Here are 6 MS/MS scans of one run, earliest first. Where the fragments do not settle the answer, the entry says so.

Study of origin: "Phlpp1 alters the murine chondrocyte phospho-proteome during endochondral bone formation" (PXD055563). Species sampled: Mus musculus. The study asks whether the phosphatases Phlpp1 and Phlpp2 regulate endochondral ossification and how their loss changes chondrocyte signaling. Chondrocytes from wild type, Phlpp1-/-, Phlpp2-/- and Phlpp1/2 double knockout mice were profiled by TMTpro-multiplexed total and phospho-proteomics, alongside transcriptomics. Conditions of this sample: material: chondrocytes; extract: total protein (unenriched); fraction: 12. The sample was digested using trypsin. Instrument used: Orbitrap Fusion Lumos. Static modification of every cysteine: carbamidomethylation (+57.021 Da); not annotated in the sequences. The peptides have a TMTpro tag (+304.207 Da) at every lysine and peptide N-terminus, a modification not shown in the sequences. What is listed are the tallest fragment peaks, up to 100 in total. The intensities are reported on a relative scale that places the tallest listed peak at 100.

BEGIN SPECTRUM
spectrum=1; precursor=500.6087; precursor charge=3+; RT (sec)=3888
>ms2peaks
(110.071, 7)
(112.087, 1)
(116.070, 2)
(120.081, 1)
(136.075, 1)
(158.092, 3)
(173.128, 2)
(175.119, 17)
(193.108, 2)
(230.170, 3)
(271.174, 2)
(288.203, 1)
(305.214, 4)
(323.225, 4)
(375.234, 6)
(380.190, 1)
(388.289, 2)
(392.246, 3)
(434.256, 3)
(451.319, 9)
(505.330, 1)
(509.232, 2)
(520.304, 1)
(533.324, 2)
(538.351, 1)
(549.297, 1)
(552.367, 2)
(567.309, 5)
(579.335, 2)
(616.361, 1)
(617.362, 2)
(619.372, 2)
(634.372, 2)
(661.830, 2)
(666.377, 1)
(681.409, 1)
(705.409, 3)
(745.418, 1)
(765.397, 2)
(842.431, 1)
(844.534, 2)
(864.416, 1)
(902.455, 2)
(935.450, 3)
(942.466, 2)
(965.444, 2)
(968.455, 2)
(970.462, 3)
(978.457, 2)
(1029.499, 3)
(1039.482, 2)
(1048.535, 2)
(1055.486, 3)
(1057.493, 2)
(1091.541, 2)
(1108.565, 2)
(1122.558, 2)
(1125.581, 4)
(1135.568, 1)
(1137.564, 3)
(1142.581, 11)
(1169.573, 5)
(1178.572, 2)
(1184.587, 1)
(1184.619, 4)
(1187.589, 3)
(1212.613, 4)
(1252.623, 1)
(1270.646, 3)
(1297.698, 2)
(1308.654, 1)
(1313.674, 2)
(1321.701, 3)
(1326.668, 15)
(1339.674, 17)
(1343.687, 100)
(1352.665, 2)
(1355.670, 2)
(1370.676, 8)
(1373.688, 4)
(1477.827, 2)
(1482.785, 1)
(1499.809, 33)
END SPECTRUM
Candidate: unassigned

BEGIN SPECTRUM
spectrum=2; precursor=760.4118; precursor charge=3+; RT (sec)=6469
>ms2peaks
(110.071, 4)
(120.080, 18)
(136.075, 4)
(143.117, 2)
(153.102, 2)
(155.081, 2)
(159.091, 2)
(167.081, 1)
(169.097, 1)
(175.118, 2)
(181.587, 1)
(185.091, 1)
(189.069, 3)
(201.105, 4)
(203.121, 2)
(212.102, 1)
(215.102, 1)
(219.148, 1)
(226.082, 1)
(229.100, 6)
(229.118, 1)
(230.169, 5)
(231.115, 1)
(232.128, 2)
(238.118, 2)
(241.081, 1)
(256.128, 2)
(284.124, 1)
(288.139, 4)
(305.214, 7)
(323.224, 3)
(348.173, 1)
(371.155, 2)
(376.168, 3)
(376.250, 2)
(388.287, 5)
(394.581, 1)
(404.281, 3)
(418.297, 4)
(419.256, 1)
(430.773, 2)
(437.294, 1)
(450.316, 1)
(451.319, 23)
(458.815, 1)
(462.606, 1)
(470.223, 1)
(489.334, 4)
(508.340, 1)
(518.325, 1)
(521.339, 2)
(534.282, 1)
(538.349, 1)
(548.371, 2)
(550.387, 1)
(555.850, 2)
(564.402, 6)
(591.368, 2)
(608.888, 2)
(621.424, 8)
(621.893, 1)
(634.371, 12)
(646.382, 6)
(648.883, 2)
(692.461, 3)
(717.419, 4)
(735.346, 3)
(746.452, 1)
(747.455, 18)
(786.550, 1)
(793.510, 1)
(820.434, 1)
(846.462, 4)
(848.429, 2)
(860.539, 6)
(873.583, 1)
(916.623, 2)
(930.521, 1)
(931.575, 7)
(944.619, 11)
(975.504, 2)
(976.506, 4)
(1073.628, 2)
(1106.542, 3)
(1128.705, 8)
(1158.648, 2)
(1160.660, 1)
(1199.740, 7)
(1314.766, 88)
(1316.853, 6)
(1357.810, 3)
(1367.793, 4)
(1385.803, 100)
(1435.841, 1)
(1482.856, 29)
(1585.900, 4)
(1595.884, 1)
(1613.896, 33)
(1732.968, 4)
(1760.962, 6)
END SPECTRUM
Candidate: RVIISAPSADAPMFVMGVN (near certain)
Identified fragments:
imm(F)	120.080
internal PS-H2O	167.081
internal AP	169.097
internal PS	185.091
internal MG	189.069
internal PM-CO	201.105
internal VM-CO	203.121
y2-NH3	215.102
internal PM	229.100
internal VM	231.115
y2	232.128
internal SAP-H2O	238.118
internal SAP	256.128
internal DAP	284.124
internal VMG	288.139
whole tag	305.214
internal PSAD	371.155
internal PMF	376.168
b5++	437.294
b7++	521.339
b8-H2O++	555.850
b9-H2O++	591.368
b10-H2O++	648.883
b4	786.550
b5	873.583
a6	916.623
b15++	930.521
b6	944.619
b8	1128.705
b9	1199.740
b10	1314.766
a11	1357.810
b11-H2O	1367.793
b11	1385.803
b12	1482.856
a13	1585.900
b13-H2O	1595.884
b13	1613.896
a14	1732.968
b14	1760.962

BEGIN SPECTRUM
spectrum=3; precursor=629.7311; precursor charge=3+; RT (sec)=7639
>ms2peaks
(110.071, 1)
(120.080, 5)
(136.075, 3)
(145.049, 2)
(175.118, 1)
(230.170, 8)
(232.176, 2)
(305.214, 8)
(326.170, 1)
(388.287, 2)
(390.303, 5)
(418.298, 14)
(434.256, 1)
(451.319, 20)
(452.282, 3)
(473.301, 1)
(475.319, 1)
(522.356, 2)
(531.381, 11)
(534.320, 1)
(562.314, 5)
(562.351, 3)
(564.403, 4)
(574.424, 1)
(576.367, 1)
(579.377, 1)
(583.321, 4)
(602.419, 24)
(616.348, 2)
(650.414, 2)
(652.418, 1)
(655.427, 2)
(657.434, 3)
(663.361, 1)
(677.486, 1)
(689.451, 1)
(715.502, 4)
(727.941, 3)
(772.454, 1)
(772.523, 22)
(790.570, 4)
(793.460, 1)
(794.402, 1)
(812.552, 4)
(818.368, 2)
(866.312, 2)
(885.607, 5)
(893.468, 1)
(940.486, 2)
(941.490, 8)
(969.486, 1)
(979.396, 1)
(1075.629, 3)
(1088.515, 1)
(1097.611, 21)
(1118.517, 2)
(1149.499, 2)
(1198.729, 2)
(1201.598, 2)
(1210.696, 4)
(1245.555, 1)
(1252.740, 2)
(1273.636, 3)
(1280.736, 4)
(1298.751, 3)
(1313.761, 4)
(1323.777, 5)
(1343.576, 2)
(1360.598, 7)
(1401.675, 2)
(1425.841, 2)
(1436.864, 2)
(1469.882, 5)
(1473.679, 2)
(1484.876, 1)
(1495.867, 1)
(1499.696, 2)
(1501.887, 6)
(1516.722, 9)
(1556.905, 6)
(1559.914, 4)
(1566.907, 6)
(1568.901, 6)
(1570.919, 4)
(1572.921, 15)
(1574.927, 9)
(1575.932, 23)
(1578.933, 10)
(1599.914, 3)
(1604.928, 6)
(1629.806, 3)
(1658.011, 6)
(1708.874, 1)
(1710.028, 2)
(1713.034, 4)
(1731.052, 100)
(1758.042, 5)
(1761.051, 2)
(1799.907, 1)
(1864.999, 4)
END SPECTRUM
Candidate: LGTLSALDILIK plus a sodium ion in place of a proton (+21.982 Da), site not determined (very likely)
Identified fragments:
whole tag	305.214
a1	390.303
b1	418.298
y1	451.319
b2	475.319
y2	564.403
b3	576.367
y3	677.486
b4	689.451
y4	790.570
b8	1097.611
y8	1198.729
b9	1210.696
b10	1323.777
b11	1436.864
y11	1469.882

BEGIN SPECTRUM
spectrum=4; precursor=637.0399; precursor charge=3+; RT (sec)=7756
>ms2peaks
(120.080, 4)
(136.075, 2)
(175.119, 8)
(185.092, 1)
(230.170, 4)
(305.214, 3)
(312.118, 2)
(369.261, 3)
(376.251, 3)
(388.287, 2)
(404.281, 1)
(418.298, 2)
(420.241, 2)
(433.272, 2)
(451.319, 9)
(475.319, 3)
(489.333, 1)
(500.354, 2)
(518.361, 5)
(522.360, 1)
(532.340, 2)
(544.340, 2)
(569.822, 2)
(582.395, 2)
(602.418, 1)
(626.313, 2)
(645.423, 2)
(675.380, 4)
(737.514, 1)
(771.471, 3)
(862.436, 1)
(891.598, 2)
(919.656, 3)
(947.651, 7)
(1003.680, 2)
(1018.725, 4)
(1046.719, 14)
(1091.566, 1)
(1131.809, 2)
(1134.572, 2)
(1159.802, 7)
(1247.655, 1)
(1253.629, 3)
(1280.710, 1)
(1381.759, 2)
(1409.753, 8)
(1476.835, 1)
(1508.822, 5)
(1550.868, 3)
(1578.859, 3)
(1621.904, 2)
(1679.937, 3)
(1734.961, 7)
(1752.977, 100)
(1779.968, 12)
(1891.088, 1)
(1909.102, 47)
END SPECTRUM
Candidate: QVLLSAAEAAEVILR and a sodium ion in place of a proton (+21.982 Da), position not fixed by the fragments (toss-up)
Identified fragments:
y1	175.119
whole tag	305.214
b1	433.272
y4	500.354
b2	532.340
b3	645.423
y7	771.471
y11-NH3	1134.572
y12-NH3	1247.655
b10	1280.710
a11	1381.759
b11	1409.753
y14	1476.835
b12	1508.822
b13	1621.904
parent	1909.102

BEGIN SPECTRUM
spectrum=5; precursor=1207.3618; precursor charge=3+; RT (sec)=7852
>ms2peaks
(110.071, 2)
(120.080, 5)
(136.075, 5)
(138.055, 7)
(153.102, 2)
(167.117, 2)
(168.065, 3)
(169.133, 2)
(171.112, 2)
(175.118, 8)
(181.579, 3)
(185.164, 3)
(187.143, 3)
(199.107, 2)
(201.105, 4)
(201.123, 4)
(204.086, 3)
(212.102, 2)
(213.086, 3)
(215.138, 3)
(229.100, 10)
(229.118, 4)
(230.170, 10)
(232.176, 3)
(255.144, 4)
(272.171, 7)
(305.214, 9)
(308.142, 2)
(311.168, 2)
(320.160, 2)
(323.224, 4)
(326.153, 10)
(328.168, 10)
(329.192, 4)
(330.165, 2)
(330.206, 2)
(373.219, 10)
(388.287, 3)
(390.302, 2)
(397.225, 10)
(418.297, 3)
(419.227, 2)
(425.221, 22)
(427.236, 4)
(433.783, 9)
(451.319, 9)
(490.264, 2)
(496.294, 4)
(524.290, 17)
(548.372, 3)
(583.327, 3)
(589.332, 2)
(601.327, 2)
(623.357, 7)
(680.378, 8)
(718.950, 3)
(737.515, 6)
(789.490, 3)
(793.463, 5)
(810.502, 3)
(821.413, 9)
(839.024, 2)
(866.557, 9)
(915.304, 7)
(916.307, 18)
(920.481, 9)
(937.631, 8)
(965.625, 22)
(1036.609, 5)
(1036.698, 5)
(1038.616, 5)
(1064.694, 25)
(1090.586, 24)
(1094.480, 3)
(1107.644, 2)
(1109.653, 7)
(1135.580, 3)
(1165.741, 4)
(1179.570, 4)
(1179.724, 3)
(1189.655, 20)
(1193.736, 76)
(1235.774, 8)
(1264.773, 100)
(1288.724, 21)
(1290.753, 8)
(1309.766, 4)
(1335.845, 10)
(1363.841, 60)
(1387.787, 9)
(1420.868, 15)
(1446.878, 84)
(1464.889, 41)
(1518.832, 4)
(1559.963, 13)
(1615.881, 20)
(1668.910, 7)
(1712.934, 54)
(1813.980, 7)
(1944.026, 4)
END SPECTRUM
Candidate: KEVVEAVTIVETPPMVVVGIVGYVETPR at M+1 (near certain)
Identified fragments:
imm(Y)	136.075
internal AV	171.112
y1	175.118
internal TI-CO	187.143
internal TP	199.107
internal PM-CO	201.105
internal VT	201.123
internal TI	215.138
internal PM	229.100
internal EV	229.118
y2-NH3	255.144
y2	272.171
whole tag	305.214
internal VGY	320.160
internal PPM	326.153
internal PMV	328.168
internal VET	330.165
y3	373.219
internal VGYV	419.227
internal PPMV	425.221
internal PMVV	427.236
b2++	433.783
internal PPMVV	524.290
internal PMVVVG	583.327
y5	601.327
internal PPMVVV	623.357
b1	737.515
b9++	789.490
y7	821.413
b10++	839.024
b2	866.557
y8	920.481
a3	937.631
b3	965.625
a4	1036.698
b4	1064.694
y10	1090.586
b15-H2O++	1107.644
a5	1165.741
y11	1189.655
b5	1193.736
b6	1264.773
y12	1288.724
a7	1335.845
b7	1363.841
y13	1387.787
b8-H2O	1446.878
b8	1464.889
y14	1518.832
b9-H2O	1559.963
y15	1615.881
y16	1712.934
y17	1813.980

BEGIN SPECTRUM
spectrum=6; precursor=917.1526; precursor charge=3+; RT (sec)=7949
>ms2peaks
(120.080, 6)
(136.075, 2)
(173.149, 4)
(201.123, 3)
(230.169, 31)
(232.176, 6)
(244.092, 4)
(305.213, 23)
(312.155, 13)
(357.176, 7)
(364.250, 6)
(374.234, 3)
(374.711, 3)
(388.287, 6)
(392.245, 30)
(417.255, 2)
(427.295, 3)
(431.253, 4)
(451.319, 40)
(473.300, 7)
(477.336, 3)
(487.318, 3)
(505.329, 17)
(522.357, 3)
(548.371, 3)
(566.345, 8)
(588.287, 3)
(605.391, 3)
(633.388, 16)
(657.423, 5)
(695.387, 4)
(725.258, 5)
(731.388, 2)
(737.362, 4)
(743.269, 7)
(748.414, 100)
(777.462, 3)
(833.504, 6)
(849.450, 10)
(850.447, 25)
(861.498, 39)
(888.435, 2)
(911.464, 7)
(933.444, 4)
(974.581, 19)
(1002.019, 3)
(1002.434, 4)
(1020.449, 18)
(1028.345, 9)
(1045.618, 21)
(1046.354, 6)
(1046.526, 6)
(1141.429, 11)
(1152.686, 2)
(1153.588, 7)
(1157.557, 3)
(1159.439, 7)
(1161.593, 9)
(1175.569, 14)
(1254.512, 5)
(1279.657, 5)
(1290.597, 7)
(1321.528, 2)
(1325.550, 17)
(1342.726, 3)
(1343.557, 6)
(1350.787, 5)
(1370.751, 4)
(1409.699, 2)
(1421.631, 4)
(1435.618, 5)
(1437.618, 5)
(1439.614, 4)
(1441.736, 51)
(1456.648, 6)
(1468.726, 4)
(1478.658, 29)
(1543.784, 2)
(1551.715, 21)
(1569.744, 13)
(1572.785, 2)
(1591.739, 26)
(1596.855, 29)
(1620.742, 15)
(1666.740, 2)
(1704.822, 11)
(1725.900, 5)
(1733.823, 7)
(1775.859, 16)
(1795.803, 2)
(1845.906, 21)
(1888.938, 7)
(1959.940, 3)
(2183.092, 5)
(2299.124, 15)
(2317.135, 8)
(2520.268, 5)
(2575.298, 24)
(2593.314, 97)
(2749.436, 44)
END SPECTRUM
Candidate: SLQDIIAILGMDELSEEDK plus a sodium ion in place of a proton (+21.982 Da), site not determined (very likely)
Identified fragments:
whole tag	305.213
internal LQD	357.176
a1	364.250
b1	392.245
y1	451.319
a2	477.336
b2-H2O	487.318
b2	505.329
y2	566.345
y7++	588.287
a3	605.391
b3	633.388
y3	695.387
b4-NH3	731.388
b4	748.414
a5	833.504
b5	861.498
y13++	888.435
y5	933.444
b6	974.581
b7	1045.618
y6	1046.526
y7-H2O	1157.557
y7	1175.569
y8	1290.597
y9	1421.631
y10	1478.658
y11	1591.739
y12	1704.822
y13	1775.859
y14	1888.938
b18	2299.124
parent	2749.436